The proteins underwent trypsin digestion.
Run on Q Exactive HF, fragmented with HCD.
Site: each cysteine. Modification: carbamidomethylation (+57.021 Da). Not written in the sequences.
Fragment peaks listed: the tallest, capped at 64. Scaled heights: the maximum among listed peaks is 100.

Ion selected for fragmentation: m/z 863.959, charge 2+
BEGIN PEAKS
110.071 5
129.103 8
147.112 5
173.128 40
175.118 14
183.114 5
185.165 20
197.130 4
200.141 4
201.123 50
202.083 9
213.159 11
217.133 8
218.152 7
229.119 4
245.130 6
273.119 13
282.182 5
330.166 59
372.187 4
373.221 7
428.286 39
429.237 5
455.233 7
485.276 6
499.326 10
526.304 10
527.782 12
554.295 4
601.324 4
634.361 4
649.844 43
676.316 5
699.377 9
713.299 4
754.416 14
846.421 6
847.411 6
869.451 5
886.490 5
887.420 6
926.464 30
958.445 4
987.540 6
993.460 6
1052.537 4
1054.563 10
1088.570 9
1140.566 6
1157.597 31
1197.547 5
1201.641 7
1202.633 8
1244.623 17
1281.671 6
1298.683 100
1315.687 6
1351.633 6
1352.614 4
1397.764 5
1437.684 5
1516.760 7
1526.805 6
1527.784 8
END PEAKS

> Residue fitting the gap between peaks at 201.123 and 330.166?
Delta = 129.043; match: glutamate (E) (residue mass 129.043).

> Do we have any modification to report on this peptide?
Nope.

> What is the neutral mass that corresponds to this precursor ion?
Evaluating 2 × (m/z − 1.00728) gives 1725.903 Da.

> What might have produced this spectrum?
TVEVPFKGDVEHTIR [0.99]

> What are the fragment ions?
y1	175.118
y4	526.304
y6	754.416
y7	869.451
y8	926.464
y9	1054.563
y9++	527.782
y10	1201.641
y10++	601.324
y11	1298.683
y11++	649.844
y12	1397.764
y12++	699.377
y13	1526.805
b2	201.123
b3	330.166
b4	429.237
y8-NH3++	455.233
y11-NH3	1281.671
b2-H2O	183.114
a2	173.128
int VP	197.130
int PF-CO	217.133
int VE	229.119
int PF	245.130
int PFK	373.221
imm H	110.071